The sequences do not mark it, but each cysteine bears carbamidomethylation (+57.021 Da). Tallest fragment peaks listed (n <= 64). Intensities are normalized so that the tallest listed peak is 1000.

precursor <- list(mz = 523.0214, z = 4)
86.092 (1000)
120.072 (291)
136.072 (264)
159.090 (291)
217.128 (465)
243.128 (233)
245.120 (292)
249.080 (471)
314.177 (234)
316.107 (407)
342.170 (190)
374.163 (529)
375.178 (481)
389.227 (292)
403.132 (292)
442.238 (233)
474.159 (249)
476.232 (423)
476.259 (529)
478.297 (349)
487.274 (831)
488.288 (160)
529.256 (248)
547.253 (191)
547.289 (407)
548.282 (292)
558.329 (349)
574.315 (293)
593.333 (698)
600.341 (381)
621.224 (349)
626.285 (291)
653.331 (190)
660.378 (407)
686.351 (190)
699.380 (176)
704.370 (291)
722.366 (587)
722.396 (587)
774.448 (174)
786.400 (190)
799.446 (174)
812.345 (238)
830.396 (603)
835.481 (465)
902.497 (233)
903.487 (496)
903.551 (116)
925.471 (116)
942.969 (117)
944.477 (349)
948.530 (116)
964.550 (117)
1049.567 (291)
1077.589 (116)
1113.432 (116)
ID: EALQSDWLPFELLASGGQK (prob. 0.90)
Modifications: none
Error: +1.8 ppm
Share of listed intensity explained: 18%
Cleavages seen: 8 of 18
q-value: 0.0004
Neutral mass: 2088.056 Da
Order taken from the database: E1-L3, D6-P9, E11-L12, S15-K19
Labelled peaks: [(476.259, "y5+"), (547.289, "y6+"), (660.378, "y7+"), (159.090, "imm W"), (626.285, "b6-H2O+"), (1049.567, "y10+"), (529.256, "b5+"), (812.345, "b7-H2O+"), (314.177, "b3+"), (442.238, "b4+"), (902.497, "y9+")]

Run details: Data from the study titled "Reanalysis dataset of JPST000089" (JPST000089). Sample species: Homo sapiens. Enzyme used for proteolysis: trypsin. Instrument for these spectra: TripleTOF 5600.